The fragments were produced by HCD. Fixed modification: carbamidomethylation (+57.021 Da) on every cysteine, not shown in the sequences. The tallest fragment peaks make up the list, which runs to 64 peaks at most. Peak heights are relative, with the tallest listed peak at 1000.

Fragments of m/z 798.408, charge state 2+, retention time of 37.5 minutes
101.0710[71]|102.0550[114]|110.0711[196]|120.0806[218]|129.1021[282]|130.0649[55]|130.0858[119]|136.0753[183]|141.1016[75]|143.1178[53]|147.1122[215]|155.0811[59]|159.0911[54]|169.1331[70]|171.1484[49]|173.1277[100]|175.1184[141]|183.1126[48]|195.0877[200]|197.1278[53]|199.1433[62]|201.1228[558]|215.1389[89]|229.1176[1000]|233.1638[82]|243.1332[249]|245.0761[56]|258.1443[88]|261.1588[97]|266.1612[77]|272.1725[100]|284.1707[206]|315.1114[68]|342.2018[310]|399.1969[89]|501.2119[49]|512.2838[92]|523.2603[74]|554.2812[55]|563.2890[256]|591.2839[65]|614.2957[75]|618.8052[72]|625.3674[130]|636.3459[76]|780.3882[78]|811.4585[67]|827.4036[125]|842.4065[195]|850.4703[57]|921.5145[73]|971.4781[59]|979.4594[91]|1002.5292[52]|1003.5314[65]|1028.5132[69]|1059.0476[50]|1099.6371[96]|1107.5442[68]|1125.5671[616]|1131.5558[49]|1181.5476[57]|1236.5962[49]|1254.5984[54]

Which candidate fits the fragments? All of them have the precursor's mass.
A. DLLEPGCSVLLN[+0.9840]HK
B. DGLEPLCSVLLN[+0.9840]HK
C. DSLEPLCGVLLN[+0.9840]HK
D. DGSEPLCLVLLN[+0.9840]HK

A, DLLEPGCSVLLN[+0.9840]HK.

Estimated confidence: confident
Fragment matches: y1 (147.1122) | y2 (284.1707) | y3 (399.1969) | y4 (512.2838) | y5 (625.3674) | y7 (811.4585) | y9 (1028.5132) | y10 (1125.5671) | y10²⁺ (563.2890) | y11 (1254.5984) | b2 (229.1176) | b3 (342.2018) | y1-H2O (129.1021) | y1-NH3 (130.0858) | y2-H2O (266.1612) | y10-H2O (1107.5442) | y10-H2O²⁺ (554.2812) | y11-H2O (1236.5962) | y11-H2O²⁺ (618.8052) | a2 (201.1228) | int PG (155.0811) | int LE-CO (215.1389) | int LE (243.1332) | int PGC (315.1114) | int PGCSV (501.2119) | int PGCSVL (614.2957) | imm E (102.0550) | imm H (110.0711)